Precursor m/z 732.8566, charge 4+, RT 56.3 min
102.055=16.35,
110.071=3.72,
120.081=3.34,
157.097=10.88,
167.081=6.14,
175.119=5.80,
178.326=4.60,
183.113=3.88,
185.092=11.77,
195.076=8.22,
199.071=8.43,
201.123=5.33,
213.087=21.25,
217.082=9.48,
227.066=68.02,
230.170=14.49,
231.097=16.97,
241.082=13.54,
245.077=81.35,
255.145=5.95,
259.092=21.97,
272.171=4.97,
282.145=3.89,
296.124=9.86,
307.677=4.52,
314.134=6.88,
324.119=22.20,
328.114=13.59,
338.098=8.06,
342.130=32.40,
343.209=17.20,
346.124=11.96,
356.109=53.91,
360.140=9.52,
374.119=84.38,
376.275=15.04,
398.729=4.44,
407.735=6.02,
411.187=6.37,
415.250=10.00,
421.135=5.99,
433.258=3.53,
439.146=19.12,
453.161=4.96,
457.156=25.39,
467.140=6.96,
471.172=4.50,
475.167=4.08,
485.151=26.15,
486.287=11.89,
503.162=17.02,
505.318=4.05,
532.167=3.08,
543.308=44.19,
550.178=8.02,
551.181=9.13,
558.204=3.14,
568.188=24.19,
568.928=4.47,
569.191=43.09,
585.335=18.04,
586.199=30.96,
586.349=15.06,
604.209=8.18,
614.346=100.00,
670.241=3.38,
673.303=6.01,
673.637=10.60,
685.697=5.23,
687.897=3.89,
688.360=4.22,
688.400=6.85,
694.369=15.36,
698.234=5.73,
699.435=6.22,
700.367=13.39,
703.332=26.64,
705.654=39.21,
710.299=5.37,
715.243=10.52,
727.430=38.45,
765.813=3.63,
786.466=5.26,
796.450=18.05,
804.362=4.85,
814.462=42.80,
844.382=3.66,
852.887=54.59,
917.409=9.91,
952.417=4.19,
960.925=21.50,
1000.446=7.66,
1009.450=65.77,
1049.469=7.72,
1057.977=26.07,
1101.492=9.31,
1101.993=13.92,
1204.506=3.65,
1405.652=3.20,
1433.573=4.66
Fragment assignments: y1 +R 175.119 | y2 +P 272.171 | y3 +A 343.209 | y5 +LE 585.335 | y6 +D 700.367 | y12 1405.652 | y12^2 703.332 | y14^2 +SD 804.362 | y15^2 +P 852.887 | y15^3 568.928 | y16^2 +E 917.409 | y17^2 +S 960.925 | y18^2 +P 1009.450 | y18^3 673.303 | y19^2 +P 1057.977 | y19^3 705.654 | y20^2 +S 1101.492 | b2 +(tmt)-NA 415.250 | b3 +A 486.287 | b4 +G 543.308 | b5 +A 614.346 | b6 +I 727.430 | b7 +S 814.462 | y2-NH3 255.145 | y10-NH3 1204.506 | y15-NH3^2 844.382 | y17-NH3^2 952.417 | y18-H2O^2 1000.446 | y19-NH3^2 1049.469 | b7-H2O 796.450 | a5 586.349 | a6 699.435 | a7 786.466 | int. SPP 282.145 | int. PSE-H2O 296.124 | int. PSE 314.134 | int. PPSE 411.187 | int. C(mmts)RD 421.135 | E immonium 102.055 | whole tag 230.170 | y18^3 isotope 673.637 | y20^2 isotope 1101.993
Rank 1: (tmt)-NAAGAISPPSEPSDAITC(mmts)RDDLEAPR
Conf.: 0.99
PTMs: a TMT 6/10/11-plex tag on the N-terminus and methylthio (MMTS) blocking on C18 | Theoretical neutral mass: 2927.3956 Da | Error: +0.6 ppm | Backbone bonds with an ion: 17 of 25 | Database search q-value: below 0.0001 | Protein match: Titin (Ttn, A2ASS6) | Position in protein: 23224-23249 | Organism: Mus musculus | Precursor neutral mass: 2927.397 Da

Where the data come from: The analysed material came from Mus musculus. The sample: strain: C57BL/6J; material: quadriceps muscle; extract: TiO2 phosphopeptide enrichment (acetyl-lysine flow-through); sex: female; mixed groups: young, aged, aged + Corylin, pooled reference. Cleaved with trypsin. The peptides were measured on Orbitrap Fusion Lumos.